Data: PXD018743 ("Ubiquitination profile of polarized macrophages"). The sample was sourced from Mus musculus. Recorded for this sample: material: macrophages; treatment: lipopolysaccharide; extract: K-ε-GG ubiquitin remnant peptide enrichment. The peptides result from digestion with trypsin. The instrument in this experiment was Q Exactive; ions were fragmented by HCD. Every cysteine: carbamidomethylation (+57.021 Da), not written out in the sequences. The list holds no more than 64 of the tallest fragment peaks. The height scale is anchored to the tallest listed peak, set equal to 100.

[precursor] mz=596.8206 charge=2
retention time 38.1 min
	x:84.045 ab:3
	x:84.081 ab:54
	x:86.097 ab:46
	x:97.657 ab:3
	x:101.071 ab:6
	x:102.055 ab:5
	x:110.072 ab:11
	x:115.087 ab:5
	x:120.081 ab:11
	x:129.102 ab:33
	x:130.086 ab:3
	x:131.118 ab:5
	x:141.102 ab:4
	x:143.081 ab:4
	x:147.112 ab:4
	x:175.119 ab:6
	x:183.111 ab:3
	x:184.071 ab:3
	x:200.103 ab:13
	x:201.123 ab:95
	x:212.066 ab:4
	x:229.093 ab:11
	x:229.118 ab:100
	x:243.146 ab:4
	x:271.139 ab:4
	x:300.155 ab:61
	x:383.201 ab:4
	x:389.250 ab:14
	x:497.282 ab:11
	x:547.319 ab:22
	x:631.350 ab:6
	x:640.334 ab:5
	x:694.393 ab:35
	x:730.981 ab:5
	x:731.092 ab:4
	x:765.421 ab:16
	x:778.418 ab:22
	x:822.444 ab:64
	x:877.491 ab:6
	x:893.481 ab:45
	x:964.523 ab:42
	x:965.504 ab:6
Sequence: DLAAGAFGTK(gg)K
Match probability: 99%
PTMs: a diglycine remnant of ubiquitin on K10
Chemical formula: C52H85N15O17
Explained intensity: 83%
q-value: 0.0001
Neutral mass: 1191.627 Da
Order taken from the database: D1-L2, G8-T9
Explained peaks:
147.112: y1
389.250: y2
547.319: y4
694.393: y5
765.421: y6
822.444: y7
893.481: y8
964.523: y9
229.118: b2
300.155: b3
129.102: y1-18
130.086: y1-17
201.123: a2
115.087: AA-28 internal
143.081: AA internal
200.103: AAG internal
271.139: AAGA internal
84.081: imm K-17
86.097: imm L/I
120.081: imm F